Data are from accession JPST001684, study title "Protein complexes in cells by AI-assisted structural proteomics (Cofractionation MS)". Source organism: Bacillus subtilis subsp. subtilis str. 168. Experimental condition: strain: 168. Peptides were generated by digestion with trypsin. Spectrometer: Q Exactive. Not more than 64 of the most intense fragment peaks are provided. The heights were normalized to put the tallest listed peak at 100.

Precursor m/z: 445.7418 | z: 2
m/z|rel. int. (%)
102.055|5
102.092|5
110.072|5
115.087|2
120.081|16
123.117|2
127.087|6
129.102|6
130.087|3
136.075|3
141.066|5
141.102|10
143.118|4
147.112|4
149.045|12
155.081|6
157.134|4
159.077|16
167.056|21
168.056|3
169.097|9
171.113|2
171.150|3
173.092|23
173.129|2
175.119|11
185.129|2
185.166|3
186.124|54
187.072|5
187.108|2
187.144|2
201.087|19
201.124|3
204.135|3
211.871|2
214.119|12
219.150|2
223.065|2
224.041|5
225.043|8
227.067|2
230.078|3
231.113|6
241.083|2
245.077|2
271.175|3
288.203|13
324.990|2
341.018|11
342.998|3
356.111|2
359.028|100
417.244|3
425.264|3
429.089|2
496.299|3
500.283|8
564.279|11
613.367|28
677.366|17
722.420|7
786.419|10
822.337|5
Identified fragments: 175.119 -> y(1) +R, 288.203 -> y(2) +I, 417.244 -> y(3) +E, 564.279 -> y(4) +M(ox), 677.366 -> y(5) +I, 214.119 -> b(2) +NV, 271.175 -> y(2)-17, 500.283 -> y(4)-64, 613.367 -> y(5)-64, 186.124 -> a(2), 102.055 -> imm E
Leading candidate: NVIM(ox)EIR (confidence 99%)
PTMs: oxidation on M4 | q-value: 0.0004 | Protein match: Peptide chain release factor 1 (prfA, P45872) | Protein's organism: Bacillus subtilis | Precursor neutral mass: 889.469 Da